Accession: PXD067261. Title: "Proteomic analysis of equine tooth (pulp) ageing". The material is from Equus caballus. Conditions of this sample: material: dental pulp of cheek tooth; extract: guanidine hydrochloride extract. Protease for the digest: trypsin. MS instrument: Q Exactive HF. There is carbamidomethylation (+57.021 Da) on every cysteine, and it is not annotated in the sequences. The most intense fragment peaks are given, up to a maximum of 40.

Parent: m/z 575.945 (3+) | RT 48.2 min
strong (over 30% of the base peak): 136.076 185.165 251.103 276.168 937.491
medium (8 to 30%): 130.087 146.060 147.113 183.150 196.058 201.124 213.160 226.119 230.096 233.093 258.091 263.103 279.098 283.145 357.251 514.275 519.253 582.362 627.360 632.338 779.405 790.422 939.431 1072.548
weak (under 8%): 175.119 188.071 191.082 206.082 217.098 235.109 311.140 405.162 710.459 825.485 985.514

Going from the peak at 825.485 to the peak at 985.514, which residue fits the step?
That is a gap of 160.029, so it matches cysteine (C) with carbamidomethylation (residue mass 160.031).

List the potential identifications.
DYFDISCDKPQPIK
Chance of being right: 0.99

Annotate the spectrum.
130.087 is y1-NH3+, 136.076 is immonium Y, 147.113 is y1+, 251.103 is a2+, 279.098 is b2+, 357.251 is y3+, 582.362 is y5+, 710.459 is y6+, 825.485 is y7+, 985.514 is y8+, 1072.548 is y9+